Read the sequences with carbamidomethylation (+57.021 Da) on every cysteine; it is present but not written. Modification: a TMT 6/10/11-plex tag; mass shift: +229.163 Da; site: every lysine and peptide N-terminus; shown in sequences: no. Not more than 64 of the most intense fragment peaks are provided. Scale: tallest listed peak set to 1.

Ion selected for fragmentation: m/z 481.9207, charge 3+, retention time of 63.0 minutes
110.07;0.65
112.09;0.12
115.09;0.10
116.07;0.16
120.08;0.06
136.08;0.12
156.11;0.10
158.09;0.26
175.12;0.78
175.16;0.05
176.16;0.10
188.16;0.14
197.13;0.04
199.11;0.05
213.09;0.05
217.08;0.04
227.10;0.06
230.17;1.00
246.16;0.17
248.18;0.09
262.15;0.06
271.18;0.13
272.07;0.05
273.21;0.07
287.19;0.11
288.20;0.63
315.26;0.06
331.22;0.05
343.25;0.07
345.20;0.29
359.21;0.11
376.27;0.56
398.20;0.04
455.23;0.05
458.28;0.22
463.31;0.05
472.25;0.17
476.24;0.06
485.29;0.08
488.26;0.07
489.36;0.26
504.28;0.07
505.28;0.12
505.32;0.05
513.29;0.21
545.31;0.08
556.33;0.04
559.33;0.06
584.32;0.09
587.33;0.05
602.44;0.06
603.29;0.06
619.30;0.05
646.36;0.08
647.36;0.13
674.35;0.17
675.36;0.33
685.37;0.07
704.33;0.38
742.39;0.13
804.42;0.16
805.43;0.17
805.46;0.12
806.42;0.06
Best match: GPEATGVMPEAR
P(correct): 99%
Also possible: none
Elemental formula: C58[13C]4H103N16[15N]O20S; Bond coverage: 9 of 11; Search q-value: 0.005; Measured neutral mass: 1442.740 Da; Stretches of unproven order: P2-E3, P9-E10
Peak labels:
110.07;0.65 [?]
112.09;0.12 [immonium R-17]
115.09;0.10 [?]
116.07;0.16 [?]
120.08;0.06 [?]
136.08;0.12 [?]
156.11;0.10 [?]
158.09;0.26 [y1-17]
175.12;0.78 [y1]
175.16;0.05 [?]
176.16;0.10 [?]
188.16;0.14 [?]
197.13;0.04 [?]
199.11;0.05 [?]
213.09;0.05 [?]
217.08;0.04 [?]
227.10;0.06 [?]
230.17;1.00 [intact tag]
246.16;0.17 [y2]
248.18;0.09 [?]
262.15;0.06 [?]
271.18;0.13 [?]
272.07;0.05 [?]
273.21;0.07 [?]
287.19;0.11 [b1]
288.20;0.63 [?]
315.26;0.06 [?]
331.22;0.05 [?]
343.25;0.07 [?]
345.20;0.29 [?]
359.21;0.11 [?]
376.27;0.56 [?]
398.20;0.04 [?]
455.23;0.05 [y4-17]
458.28;0.22 [?]
463.31;0.05 [?]
472.25;0.17 [y4]
476.24;0.06 [?]
485.29;0.08 [a3]
488.26;0.07 [?]
489.36;0.26 [?]
504.28;0.07 [?]
505.28;0.12 [?]
505.32;0.05 [?]
513.29;0.21 [b3]
545.31;0.08 [?]
556.33;0.04 [a4]
559.33;0.06 [?]
584.32;0.09 [b4]
587.33;0.05 [?]
602.44;0.06 [?]
603.29;0.06 [y5]
619.30;0.05 [?]
646.36;0.08 [?]
647.36;0.13 [?]
674.35;0.17 [?]
675.36;0.33 [?]
685.37;0.07 [b5]
704.33;0.38 [?]
742.39;0.13 [b6]
804.42;0.16 [?]
805.43;0.17 [?]
805.46;0.12 [?]
806.42;0.06 [?]

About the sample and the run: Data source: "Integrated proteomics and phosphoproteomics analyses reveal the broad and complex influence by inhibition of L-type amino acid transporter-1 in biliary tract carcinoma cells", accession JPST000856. organism=Homo sapiens. Experimental condition: strain: KKU-213; material: biliary tract cancer cells; extract: whole proteome. The protease used was trypsin. Note that the instrument was Q Exactive.